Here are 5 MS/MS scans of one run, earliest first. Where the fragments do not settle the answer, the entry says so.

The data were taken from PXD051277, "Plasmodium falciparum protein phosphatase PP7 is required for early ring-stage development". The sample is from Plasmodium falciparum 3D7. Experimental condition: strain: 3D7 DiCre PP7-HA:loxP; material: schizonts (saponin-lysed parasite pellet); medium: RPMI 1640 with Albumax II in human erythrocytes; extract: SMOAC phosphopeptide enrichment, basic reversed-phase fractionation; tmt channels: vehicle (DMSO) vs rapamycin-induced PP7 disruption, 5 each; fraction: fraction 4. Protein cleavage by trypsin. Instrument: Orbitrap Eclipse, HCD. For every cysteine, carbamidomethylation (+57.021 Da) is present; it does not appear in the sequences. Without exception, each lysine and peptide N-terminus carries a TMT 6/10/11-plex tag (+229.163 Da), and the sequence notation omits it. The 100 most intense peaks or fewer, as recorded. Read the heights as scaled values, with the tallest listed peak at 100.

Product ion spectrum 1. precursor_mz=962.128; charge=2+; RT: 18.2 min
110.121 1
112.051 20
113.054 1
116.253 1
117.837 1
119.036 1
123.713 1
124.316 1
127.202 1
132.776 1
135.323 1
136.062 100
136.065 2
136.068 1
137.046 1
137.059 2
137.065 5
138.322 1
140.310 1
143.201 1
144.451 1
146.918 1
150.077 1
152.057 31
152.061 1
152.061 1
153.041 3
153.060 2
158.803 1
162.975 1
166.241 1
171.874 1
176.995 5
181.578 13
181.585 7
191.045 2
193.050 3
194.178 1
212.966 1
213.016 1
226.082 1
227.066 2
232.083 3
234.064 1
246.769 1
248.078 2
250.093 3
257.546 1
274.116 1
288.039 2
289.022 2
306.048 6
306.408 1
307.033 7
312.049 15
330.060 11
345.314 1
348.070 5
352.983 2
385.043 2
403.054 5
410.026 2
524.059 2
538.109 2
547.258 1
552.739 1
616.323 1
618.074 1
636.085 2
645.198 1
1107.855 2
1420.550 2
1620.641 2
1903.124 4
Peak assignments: no assignments
Peptide call: no reliable match

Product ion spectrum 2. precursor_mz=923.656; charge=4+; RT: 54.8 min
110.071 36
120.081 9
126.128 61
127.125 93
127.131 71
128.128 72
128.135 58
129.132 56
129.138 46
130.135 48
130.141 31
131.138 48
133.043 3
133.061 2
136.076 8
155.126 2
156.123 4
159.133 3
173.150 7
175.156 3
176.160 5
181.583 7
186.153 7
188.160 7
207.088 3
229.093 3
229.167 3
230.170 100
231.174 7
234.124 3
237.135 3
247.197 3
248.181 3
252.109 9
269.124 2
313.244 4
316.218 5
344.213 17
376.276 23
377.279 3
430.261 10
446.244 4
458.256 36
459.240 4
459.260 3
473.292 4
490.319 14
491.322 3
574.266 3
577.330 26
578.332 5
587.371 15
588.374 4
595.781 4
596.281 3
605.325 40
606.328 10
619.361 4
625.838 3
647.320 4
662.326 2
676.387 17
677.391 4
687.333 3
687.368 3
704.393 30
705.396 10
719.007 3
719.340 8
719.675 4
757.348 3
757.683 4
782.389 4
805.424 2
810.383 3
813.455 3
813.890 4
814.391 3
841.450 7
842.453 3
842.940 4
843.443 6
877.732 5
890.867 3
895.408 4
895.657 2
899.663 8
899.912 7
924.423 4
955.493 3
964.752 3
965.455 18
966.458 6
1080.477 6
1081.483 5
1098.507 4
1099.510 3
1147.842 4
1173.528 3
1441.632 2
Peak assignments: no assignments
Peptide call: none found

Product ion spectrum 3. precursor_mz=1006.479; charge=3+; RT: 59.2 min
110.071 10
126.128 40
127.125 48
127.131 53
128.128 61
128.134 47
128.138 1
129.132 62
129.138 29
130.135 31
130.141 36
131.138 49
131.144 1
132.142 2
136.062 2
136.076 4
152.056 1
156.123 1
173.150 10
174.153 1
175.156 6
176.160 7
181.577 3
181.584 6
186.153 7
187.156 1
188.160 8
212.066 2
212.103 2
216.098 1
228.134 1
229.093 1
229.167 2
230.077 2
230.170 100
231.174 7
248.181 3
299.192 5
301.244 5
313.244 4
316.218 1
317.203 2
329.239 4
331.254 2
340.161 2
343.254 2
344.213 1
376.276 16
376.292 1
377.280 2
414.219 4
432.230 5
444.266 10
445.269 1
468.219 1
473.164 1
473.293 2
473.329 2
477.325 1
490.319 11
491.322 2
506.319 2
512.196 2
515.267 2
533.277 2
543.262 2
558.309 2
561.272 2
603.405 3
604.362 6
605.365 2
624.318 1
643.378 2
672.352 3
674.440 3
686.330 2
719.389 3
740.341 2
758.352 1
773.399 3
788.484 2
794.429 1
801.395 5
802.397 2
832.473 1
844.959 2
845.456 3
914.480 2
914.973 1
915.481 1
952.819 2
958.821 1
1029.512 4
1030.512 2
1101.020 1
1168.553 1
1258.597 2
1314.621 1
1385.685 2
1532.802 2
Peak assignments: 230.170 [cleaved tag]; 129.132 [reporter]; 128.128 [reporter]; 127.131 [reporter]; 131.138 [reporter]; 127.125 [reporter]; 128.134 [reporter]; 126.128 [reporter]; 130.141 [reporter]; 130.135 [reporter]; 129.138 [reporter]; 376.276 [y1]; 490.319 [y2]; 231.174 [cleaved tag isotope]; 432.230 [b2]; 414.219 [b2-H2O]; 136.076 [imm Y]; 603.405 [y3]; 674.440 [y4]; 473.293 [y2-NH3]; 788.484 [y5]; 533.277 [a3]; 377.280 [y1 isotope]; 132.142 [reporter isotope]; 317.203 [b1]; 561.272 [b3]; 491.322 [y2 isotope]; 543.262 [b3-H2O]; 128.138 [reporter]; 758.352 [b5-CH4SO]; 131.144 [reporter]
Peptide call: SDEM(+15.99)NLQADRPNQQNY(+79.97)NALNK
Match probability: 70%
Alternative assignments: S(+79.97)DEM(+15.99)NLQADRPNQQNYNALNK (20%)

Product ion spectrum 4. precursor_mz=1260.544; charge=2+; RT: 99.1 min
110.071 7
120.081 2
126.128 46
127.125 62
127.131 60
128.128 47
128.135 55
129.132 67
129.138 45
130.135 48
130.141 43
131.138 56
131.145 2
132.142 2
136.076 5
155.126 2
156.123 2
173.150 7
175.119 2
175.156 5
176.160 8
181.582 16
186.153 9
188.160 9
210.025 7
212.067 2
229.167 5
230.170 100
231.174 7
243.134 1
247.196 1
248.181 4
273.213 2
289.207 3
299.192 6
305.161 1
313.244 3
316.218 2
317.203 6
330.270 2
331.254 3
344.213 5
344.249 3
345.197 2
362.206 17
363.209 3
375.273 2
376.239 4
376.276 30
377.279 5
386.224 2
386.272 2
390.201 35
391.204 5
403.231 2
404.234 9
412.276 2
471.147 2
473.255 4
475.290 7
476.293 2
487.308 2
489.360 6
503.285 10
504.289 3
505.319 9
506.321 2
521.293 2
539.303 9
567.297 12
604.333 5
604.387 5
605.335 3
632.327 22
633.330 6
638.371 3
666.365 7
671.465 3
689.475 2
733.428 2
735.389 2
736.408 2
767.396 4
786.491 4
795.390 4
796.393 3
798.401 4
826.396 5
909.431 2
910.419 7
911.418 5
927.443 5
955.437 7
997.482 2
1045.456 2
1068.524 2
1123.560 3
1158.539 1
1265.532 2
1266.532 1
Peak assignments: no assignments
Peptide call: unassigned

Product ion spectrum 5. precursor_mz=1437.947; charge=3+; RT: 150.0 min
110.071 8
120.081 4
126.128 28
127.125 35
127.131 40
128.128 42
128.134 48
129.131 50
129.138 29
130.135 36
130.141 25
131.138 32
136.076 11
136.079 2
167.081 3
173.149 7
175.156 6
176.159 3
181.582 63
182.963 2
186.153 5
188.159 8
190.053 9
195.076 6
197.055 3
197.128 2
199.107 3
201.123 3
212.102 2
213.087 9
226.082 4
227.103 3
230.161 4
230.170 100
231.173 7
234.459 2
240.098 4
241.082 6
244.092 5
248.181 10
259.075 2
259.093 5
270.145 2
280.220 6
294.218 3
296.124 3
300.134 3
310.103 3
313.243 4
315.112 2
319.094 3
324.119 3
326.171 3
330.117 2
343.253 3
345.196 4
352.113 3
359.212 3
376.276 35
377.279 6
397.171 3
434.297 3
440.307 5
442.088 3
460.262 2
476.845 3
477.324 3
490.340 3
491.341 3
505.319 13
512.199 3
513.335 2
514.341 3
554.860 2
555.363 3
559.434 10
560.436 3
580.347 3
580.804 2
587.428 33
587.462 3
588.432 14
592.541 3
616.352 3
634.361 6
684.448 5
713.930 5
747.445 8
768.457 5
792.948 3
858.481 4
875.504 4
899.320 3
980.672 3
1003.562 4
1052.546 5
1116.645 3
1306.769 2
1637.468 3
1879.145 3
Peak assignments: no assignments
Peptide call: no reliable match